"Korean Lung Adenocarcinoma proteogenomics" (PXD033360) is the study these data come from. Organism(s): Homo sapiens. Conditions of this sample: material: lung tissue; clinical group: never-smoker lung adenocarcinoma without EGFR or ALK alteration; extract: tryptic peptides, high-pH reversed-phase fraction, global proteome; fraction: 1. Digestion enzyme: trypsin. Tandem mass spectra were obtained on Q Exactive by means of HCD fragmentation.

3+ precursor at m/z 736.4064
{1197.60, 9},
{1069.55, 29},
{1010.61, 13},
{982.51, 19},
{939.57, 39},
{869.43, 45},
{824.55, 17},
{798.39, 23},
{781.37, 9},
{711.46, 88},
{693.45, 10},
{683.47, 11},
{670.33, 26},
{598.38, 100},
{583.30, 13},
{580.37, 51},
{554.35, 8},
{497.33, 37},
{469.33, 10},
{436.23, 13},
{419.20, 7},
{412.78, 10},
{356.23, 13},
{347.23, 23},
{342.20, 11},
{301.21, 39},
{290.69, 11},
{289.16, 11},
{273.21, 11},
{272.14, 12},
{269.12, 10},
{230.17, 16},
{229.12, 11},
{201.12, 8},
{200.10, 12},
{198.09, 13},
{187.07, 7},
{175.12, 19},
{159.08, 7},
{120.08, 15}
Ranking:
#1 [+229.1629]-APVTLLDAQSLAQSFFNR (0.99)
Mods: a TMT 6/10/11-plex tag on the N-terminus
Chemical formula: C97[13C]4H160N25[15N]O29
Intensity explained: 89%
Bond coverage: 16 of 17
Neutral mass: 2206.197 Da
Order not fixed by the main ion series: P2-V3
Assigned peaks: [(120.08, "immonium F"), (159.08, "int DA-CO"), (175.12, "y1"), (187.07, "int DA"), (200.10, "int AQ"), (201.12, "int VT"), (229.12, "int LD"), (230.17, "tag ion"), (272.14, "y2-NH3"), (273.21, "a1"), (289.16, "y2"), (301.21, "b1"), (342.20, "int LLD"), (419.20, "y3-NH3"), (436.23, "y3"), (469.33, "a3"), (497.33, "b3"), (580.37, "b4-H2O"), (583.30, "y4"), (598.38, "b4"), (670.33, "y5"), (683.47, "a5"), (693.45, "b5-H2O"), (711.46, "b5"), (781.37, "y6-NH3"), (798.39, "y6"), (824.55, "b6"), (869.43, "y7"), (939.57, "b7"), (982.51, "y8"), (1010.61, "b8"), (1069.55, "y9"), (1197.60, "y10")]